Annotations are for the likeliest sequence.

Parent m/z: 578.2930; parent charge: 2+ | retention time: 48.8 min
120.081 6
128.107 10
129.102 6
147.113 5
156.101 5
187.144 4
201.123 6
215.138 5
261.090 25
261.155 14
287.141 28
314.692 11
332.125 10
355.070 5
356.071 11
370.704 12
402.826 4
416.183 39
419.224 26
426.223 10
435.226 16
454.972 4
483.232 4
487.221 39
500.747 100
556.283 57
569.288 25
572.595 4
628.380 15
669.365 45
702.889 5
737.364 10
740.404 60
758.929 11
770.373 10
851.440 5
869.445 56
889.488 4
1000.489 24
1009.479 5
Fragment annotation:
* 147.11 = y(1) +K
* 261.16 = y(3) +GG
* 419.22 = y(5) +SA
* 556.28 = y(6) +H
* 669.37 = y(7) +I
* 740.40 = y(8) +A
* 370.70 = y(8)++
* 869.45 = y(9) +E
* 435.23 = y(9)++
* 1000.49 = y(10) +M
* 500.75 = y(10)++
* 156.10 = b(1) +(+42.01)-L
* 287.14 = b(2) +M
* 416.18 = b(3) +E
* 487.22 = b(4) +A
* 737.36 = b(6) +IH
* 1009.48 = b(10)
* 129.10 = y(1)-H2O
* 851.44 = y(9)-H2O
* 426.22 = y(9)-H2O++
* 128.11 = a(1)
* 569.29 = prec-H2O++
* 261.09 = int ME
* 332.13 = int MEA
Proposed peptide: (+42.01)-LMEAIHSAGGK (very high)
PTMs: acetylation on the N-terminus
Chemical formula: C49H82N14O16S
Calculated mass: 1154.5754 Da
Error: -3.4 ppm
From protein: Protein cordon-bleu (COBL, O75128)
Location: 1113-1123
Organism: Homo sapiens
Order not shown by the fragments: S7-A8

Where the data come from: Organism: Homo sapiens. Tandem mass spectra were obtained by HCD.